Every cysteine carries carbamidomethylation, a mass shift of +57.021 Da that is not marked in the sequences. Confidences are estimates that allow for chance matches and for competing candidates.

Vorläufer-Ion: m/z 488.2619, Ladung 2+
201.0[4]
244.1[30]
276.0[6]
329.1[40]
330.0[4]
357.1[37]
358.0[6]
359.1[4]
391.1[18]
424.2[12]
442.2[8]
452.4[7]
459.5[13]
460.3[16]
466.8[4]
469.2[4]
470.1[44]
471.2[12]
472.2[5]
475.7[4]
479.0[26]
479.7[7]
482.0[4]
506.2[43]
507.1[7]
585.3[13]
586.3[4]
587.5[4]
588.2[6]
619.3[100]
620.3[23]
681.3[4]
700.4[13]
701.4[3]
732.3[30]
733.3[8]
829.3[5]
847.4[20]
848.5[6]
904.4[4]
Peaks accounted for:
391.1 → y3 +FPK
506.2 → y4 +D
619.3 → y5 +I
847.4 → y7 +DI
424.2 → y7(2+)
904.4 → y8 +G
357.1 → b4
470.1 → b5 +I
585.3 → b6 +D
829.3 → b8 +FP
329.1 → a4
442.2 → a5
244.1 → y2 or b3
732.3 → y6 or b7
479.0 → prec-18(2+)
358.0 → b4 iso1
471.2 → b5 iso1
507.1 → y4 iso1
586.3 → b6 iso1
620.3 → y5 iso1
848.5 → y7 iso1
Top candidate: AGDIIDFPK
Probability correct: 0.99
Chemical formula: C45H70N10O14 | Monoisotopic mass: 974.5073 Da | Precursor error: +2.0 ppm | Matched intensity: 80% | Cleavages seen: 6 of 8 | Neutral mass: 974.509 Da | Specificity: one end was not made by the enzyme

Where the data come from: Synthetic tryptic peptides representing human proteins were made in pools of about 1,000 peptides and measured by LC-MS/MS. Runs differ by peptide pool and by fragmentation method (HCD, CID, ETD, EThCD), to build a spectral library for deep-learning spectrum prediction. Sample details: run type: standard; material: synthetic tryptic peptide pool. The spectra come from Orbitrap Fusion ETD, and fragmentation was by CID. Fragment masses are of low resolution, good to about 0.5 m/z. Origin: chemical peptide synthesis.